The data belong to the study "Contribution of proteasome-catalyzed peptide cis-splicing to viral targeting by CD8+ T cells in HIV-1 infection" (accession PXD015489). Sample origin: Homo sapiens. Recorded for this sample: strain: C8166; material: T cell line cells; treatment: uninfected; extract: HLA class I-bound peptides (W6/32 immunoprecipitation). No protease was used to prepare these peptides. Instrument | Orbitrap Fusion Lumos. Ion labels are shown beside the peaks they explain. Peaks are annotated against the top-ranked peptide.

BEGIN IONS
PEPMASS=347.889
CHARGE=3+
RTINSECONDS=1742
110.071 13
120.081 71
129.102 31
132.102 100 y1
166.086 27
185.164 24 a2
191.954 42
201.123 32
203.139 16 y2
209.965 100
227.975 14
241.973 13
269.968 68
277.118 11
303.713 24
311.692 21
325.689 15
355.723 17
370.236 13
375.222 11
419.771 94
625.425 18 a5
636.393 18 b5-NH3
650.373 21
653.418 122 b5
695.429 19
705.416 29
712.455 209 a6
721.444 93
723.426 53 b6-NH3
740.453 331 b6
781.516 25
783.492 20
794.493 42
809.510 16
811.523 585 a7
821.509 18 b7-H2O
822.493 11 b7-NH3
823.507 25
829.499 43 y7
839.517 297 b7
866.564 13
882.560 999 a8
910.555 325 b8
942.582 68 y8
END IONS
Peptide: VLRQRSVAL (confident)
PTMs: none; Chemical formula: C45H84N16O12; Calculated monoisotopic mass: 1040.6455 Da; Matched intensity: 78%; Measured neutral mass: 1040.645 Da; Residues the ladder does not order: R3-R5